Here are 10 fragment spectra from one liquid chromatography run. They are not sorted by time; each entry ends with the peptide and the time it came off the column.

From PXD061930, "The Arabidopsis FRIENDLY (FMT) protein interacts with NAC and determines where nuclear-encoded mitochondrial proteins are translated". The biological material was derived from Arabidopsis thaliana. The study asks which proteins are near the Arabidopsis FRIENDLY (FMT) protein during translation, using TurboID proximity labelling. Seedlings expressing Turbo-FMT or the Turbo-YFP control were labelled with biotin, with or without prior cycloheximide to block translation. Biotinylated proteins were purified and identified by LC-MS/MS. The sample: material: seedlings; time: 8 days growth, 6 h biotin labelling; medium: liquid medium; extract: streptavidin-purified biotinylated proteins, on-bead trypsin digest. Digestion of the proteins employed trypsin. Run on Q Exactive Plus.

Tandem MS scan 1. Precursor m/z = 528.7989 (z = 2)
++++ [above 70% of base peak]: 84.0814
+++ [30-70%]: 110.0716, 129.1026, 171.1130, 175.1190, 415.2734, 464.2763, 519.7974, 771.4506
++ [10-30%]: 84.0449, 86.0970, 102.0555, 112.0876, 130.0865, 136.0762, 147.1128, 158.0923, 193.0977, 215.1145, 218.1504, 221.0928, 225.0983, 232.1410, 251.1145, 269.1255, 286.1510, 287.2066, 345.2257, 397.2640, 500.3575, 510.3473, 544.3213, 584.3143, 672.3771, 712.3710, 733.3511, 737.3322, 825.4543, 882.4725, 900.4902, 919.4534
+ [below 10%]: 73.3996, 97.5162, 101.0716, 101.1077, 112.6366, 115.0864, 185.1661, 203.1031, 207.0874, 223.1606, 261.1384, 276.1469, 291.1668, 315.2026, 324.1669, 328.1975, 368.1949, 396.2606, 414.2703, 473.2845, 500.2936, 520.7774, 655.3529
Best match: ERVQAQLGR - very high
Ion assignments: 175.12 y1; 232.14 y2; 345.23 y3; 473.28 y4; 544.32 y5; 672.38 y6; 771.45 y7; 464.28 y8^2+; 286.15 b2; 584.31 b5; 712.37 b6; 825.45 b7; 882.47 b8; 158.09 y1-17; 215.11 y2-17; 328.20 y3-17; 655.35 y6-17; 269.13 b2-17; 368.19 b3-17; 102.06 a1; 519.80 parent-18^2+; 84.04 Imm-E-18; 86.10 Imm-L/I; 101.07 Imm-Q; 112.09 Imm-R-17
tR = 34.5 min

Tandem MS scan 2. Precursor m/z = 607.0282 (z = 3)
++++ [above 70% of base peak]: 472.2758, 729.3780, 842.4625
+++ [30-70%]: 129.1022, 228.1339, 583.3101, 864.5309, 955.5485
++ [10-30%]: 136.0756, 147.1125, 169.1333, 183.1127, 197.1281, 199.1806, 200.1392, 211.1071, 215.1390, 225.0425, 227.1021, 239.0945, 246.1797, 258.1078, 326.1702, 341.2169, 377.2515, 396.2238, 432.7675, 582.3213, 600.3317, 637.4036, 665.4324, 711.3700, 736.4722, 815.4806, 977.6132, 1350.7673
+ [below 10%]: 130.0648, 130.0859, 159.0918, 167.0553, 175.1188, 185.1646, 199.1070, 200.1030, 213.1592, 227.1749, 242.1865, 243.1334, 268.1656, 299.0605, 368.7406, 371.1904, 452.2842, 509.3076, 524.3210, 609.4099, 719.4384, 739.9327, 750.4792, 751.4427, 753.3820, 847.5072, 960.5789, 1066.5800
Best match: LNLKPVAQLLEQPEVK - very high
Ion assignments: 147.11 y1; 246.18 y2; 472.28 y4; 600.33 y5; 729.38 y6; 842.46 y7; 955.55 y8; 1350.77 y12; 739.93 y13^2+; 228.13 b2; 341.22 b3; 665.43 b6; 736.47 b7; 368.74 b7^2+; 864.53 b8; 432.77 b8^2+; 977.61 b9; 129.10 y1-18; 130.09 y1-17; 582.32 y5-18; 583.31 y5-17; 711.37 y6-18; 1066.58 y9-17; 211.11 b2-17; 452.28 b4-17; 719.44 b7-17; 847.51 b8-17; 960.58 b9-17; 200.14 a2; 169.13 internal-PV-28; 197.13 internal-PV; 199.11 internal-PE-28; 199.18 internal-LL-28; 200.10 internal-AQ; 215.14 internal-LE-28; 227.10 internal-PE; 227.17 internal-LL; 242.19 internal-LK; 243.13 internal-LE; 258.11 internal-EQ; 268.17 internal-PVA; 326.17 internal-PEV; 371.19 internal-LEQ; 396.22 internal-PVAQ; 509.31 internal-PVAQL
tR = 119.4 min

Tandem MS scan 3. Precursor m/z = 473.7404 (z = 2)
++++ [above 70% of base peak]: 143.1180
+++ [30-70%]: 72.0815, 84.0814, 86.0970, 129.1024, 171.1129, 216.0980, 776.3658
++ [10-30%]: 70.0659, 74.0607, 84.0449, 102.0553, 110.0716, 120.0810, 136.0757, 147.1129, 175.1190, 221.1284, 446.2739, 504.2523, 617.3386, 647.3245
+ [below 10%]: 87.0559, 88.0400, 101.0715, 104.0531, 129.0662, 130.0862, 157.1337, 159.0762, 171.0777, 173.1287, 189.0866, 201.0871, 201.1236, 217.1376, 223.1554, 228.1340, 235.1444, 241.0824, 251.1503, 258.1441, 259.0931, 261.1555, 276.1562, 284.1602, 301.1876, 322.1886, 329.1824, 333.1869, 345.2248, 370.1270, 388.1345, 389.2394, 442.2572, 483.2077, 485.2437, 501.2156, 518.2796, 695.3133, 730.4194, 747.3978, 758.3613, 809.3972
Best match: AVEEELEK - very high
Ion assignments: 147.11 y1; 276.16 y2; 389.24 y3; 518.28 y4; 647.32 y5; 776.37 y6; 171.11 b2; 129.10 y1-18; 130.09 y1-17; 258.14 y2-18; 758.36 y6-18; 143.12 a2; 241.08 internal-EE-18; 259.09 internal-EE; 370.13 internal-EEE-18; 388.13 internal-EEE; 501.22 internal-EEEL; 72.08 Imm-V; 84.04 Imm-E-18; 84.08 Imm-K-17; 86.10 Imm-L/I; 102.06 Imm-E
tR = 42.1 min

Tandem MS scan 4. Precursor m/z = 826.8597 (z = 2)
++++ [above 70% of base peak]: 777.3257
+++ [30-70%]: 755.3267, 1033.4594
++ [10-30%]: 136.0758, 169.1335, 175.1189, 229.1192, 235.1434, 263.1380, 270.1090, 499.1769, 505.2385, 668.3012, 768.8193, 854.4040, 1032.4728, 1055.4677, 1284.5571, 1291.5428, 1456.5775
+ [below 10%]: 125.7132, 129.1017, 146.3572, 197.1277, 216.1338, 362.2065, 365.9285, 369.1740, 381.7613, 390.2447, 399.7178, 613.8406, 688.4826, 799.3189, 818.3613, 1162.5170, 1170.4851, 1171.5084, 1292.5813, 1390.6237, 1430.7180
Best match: VPGDNDSNVSYSQDR - very high
Ion assignments: 175.12 y1; 505.24 y4; 668.30 y5; 755.33 y6; 854.40 y7; 1055.47 y9; 1170.49 y10; 1284.56 y11; 1456.58 y13; 777.33 y14^2+; 197.13 b2; 369.17 b4; 799.32 b8; 768.82 y14-17^2+; 169.13 a2; 818.36 parent-17^2+; 270.11 internal-PGD; 499.18 internal-PGDND; 136.08 Imm-Y
tR = 53.6 min

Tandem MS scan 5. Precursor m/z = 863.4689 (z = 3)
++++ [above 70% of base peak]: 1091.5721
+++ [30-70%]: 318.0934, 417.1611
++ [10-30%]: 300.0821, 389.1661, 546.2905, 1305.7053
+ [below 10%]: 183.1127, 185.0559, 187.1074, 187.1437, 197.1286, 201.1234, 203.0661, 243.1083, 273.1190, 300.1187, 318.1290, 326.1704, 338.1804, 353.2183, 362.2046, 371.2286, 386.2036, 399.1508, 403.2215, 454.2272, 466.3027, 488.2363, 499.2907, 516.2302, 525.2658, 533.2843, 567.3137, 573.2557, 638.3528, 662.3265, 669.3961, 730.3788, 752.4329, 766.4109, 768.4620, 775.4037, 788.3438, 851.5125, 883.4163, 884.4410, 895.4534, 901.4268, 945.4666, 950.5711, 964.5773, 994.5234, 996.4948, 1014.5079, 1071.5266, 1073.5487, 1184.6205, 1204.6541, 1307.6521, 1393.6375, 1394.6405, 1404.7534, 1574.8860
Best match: DSDVVGSQLIGLVTIPVEQIYSGAK - very high
Ion assignments: 362.20 y4; 525.27 y5; 638.35 y6; 766.41 y7; 895.45 y8; 994.52 y9; 1091.57 y10; 546.29 y10^2+; 1204.65 y11; 1305.71 y12; 1574.89 y15; 203.07 b2; 318.09 b3; 417.16 b4; 516.23 b5; 573.26 b6; 788.34 b8; 901.43 b9; 1014.51 b10; 1071.53 b11; 1184.62 b12; 201.12 y2-17; 1073.55 y10-18; 185.06 b2-18; 300.08 b3-18; 399.15 b4-18; 883.42 b9-18; 996.49 b10-18; 389.17 a4; 488.24 a5; 197.13 internal-PV; 273.12 internal-GSQ; 326.17 internal-PVE; 371.23 internal-GLVT; 386.20 internal-GSQL; 454.23 internal-PVEQ; 567.31 internal-PVEQI; 730.38 internal-PVEQIY
tR = 141.2 min

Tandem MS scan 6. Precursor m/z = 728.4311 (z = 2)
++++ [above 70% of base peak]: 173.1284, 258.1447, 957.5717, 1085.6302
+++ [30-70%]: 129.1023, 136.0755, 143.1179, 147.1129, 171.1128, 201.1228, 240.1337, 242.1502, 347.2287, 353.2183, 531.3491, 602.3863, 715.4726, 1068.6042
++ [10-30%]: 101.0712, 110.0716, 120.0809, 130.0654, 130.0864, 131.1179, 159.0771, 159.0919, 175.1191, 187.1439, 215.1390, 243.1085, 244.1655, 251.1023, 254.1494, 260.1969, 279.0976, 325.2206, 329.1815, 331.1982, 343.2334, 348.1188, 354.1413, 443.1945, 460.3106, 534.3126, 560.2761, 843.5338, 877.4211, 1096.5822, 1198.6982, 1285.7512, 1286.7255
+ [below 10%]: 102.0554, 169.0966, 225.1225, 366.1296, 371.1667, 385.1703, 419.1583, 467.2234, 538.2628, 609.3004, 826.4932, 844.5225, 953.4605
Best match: VASIQNQLAALSLK - very high
Ion assignments: 147.11 y1; 260.20 y2; 347.23 y3; 460.31 y4; 531.35 y5; 602.39 y6; 715.47 y7; 843.53 y8; 957.57 y9; 1085.63 y10; 1285.75 y12; 171.11 b2; 258.14 b3; 129.10 y1-18; 130.09 y1-17; 1068.60 y10-17; 534.31 y10-18^2+; 240.13 b3-18; 353.22 b4-18; 143.12 a2; 159.08 internal-AS; 173.13 internal-SI-28; 201.12 internal-SI; 242.15 internal-IQ; 243.11 internal-QN; 329.18 internal-SIQ; 371.17 internal-QNQ; 101.07 Imm-Q
tR = 116.0 min

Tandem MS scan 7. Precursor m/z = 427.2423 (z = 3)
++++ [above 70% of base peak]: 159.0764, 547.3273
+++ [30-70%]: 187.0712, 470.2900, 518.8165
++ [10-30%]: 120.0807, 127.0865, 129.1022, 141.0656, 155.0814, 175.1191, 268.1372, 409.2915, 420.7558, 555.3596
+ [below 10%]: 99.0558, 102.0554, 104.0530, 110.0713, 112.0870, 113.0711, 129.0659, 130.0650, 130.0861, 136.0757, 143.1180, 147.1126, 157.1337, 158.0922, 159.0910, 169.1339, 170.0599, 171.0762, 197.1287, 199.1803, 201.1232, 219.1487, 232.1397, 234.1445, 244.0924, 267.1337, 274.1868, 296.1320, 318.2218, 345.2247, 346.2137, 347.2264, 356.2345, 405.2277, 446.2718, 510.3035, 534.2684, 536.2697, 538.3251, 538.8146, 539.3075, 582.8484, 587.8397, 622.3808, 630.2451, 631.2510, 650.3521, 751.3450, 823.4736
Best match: DAGPVERPILGR - very high
Ion assignments: 175.12 y1; 232.14 y2; 345.22 y3; 555.36 y5; 356.23 y6^2+; 420.76 y7^2+; 470.29 y8^2+; 518.82 y9^2+; 346.21 y9^3+; 547.33 y10^2+; 582.85 y11^2+; 187.07 b2; 244.09 b3; 158.09 y1-17; 823.47 y7-17; 510.30 y9-17^2+; 538.81 y10-17^2+; 159.08 a2; 127.09 internal-GP-28; 129.07 internal-AG; 155.08 internal-GP; 169.13 internal-PV-28; 197.13 internal-PV; 102.06 Imm-E; 112.09 Imm-R-17
tR = 65.0 min

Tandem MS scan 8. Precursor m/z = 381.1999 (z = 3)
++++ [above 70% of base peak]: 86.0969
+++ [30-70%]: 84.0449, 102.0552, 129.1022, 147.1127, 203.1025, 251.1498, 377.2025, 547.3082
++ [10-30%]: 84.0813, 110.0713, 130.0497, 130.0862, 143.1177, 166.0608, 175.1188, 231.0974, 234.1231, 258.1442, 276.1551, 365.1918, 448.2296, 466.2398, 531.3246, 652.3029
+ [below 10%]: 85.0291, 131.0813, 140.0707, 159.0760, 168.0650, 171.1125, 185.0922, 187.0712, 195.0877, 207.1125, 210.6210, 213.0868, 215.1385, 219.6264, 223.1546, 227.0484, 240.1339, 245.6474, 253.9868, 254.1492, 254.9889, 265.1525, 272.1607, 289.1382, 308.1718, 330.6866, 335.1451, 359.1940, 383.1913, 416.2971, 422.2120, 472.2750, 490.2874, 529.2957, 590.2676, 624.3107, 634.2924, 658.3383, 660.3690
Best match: IHGGTEGLTEK - very high
Ion assignments: 147.11 y1; 276.16 y2; 377.20 y3; 490.29 y4; 245.65 y4^2+; 547.31 y5; 251.15 b2; 308.17 b3; 365.19 b4; 466.24 b5; 652.30 b7; 129.10 y1-18; 130.09 y1-17; 258.14 y2-18; 359.19 y3-18; 472.28 y4-18; 529.30 y5-18; 265.15 y5-18^2+; 658.34 y6-18; 448.23 b5-18; 289.14 b6-18^2+; 634.29 b7-18; 223.15 a2; 624.31 a7; 131.08 internal-GT-28; 143.12 internal-GL-28; 159.08 internal-GT; 171.11 internal-GL; 187.07 internal-EG; 195.09 internal-HG; 203.10 internal-TE-28; 213.09 internal-TE-18; 215.14 internal-LT; 231.10 internal-TE; 254.15 internal-GLT-18; 272.16 internal-GLT; 84.04 Imm-E-18; 84.08 Imm-K-17; 86.10 Imm-L/I; 102.06 Imm-E; 110.07 Imm-H
tR = 33.6 min

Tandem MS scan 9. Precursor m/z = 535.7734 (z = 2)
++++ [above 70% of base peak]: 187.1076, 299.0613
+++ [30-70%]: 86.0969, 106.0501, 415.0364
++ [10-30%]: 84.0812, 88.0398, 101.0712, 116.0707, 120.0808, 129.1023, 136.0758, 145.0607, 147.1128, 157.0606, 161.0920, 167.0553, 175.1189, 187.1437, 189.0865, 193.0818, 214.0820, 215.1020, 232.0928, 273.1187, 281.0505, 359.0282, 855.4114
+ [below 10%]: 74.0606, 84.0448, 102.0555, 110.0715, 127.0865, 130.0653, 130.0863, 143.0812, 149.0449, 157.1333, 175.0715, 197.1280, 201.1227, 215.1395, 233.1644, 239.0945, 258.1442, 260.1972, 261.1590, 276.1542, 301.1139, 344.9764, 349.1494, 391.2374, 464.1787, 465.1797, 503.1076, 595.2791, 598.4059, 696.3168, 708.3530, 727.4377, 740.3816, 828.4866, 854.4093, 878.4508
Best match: STYKDILGSS - very high
Ion assignments: 106.05 y1; 193.08 y2; 189.09 b2; 595.28 b5; 708.35 b6; 878.45 b8; 88.04 y1-18; 175.07 y2-18; 232.09 y3-18; 161.09 a2; 258.14 internal-LGS; 74.06 Imm-T; 84.08 Imm-K-17; 86.10 Imm-L/I; 136.08 Imm-Y
tR = 74.9 min

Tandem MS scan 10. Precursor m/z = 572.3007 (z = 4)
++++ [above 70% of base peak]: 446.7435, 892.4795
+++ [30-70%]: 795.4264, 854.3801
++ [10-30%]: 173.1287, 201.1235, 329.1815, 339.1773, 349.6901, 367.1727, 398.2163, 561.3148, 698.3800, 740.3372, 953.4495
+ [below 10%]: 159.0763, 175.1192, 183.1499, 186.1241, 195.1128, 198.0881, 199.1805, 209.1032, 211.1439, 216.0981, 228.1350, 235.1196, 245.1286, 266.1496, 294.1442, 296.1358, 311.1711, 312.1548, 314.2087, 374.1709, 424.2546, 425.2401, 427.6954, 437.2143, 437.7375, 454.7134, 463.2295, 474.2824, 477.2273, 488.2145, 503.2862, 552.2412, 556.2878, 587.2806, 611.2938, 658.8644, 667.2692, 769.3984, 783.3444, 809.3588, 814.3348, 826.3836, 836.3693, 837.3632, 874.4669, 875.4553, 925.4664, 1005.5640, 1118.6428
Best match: ASAHPFENVQSLLPPHSWLR - very high
Ion assignments: 175.12 y1; 474.28 y3; 561.31 y4; 698.38 y5; 349.69 y5^2+; 795.43 y6; 398.22 y6^2+; 892.48 y7; 446.74 y7^2+; 1005.56 y8; 503.29 y8^2+; 1118.64 y9; 159.08 b2; 367.17 b4; 611.29 b6; 740.34 b7; 854.38 b8; 427.70 b8^2+; 953.45 b9; 477.23 b9^2+; 874.47 y7-18; 875.46 y7-17; 437.74 y7-18^2+; 658.86 y11-17^2+; 836.37 b8-18; 339.18 a4; 826.38 a8; 173.13 internal-SL-28; 183.15 internal-LP-28; 195.11 internal-PP; 198.09 internal-QS-18; 201.12 internal-SL; 209.10 internal-AH; 211.14 internal-LP; 216.10 internal-QS; 228.14 internal-VQ; 235.12 internal-HP; 245.13 internal-PF; 296.14 internal-SAH; 311.17 internal-QSL-18; 314.21 internal-SLL; 329.18 internal-QSL; 374.17 internal-PFE; 488.21 internal-PFEN; 587.28 internal-PFENV
tR = 131.1 min